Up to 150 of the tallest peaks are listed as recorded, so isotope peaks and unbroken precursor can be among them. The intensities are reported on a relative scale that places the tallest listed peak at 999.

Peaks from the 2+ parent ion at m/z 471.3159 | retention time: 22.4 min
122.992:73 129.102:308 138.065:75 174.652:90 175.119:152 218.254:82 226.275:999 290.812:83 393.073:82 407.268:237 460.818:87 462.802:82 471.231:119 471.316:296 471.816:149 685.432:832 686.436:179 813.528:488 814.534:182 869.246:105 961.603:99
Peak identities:
175.119,y1
685.432,y6
813.528,y7
407.268,y7^2
462.802,precursor-NH3^2
471.316,precursor^2
471.816,precursor^2+i
686.436,y6+i
814.534,y7+i
Rank 1: KKGNLIIR
Assignment confidence: 0.90
Other possibilities: nothing close
Mods: none; Chemical formula: C42H80N14O10; Error: -1.0 ppm; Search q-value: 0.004; Source protein: Small ribosomal subunit protein uS3c (rps3, Q08365); Position in protein: 233-240; Protein's organism: Chlamydomonas reinhardtii

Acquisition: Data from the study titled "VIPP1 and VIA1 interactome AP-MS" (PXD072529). Species in the dataset: Synechocystis sp. PCC 6803 and Chlamydomonas reinhardtii. Experimental condition: extract: co-immunoprecipitation eluate, in-gel trypsin digest. Protein cleavage by trypsin. Fragmentation = HCD.